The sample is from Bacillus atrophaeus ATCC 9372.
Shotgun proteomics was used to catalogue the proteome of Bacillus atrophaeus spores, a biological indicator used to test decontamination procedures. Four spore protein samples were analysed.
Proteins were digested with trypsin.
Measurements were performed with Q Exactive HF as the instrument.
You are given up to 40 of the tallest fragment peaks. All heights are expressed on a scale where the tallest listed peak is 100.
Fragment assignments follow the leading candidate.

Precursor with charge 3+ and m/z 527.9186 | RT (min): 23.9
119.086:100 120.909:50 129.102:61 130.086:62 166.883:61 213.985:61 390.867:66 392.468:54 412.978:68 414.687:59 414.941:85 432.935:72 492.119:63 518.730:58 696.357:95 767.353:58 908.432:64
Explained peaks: 696.357 [y6] | 908.432 [y8 +PD] | 129.102 [y1-H2O] | 130.086 [y1-NH3]
Peptide call: TDKQSNPDYEGTVK [tentative, 60%]
Neutral mass: 1580.734 Da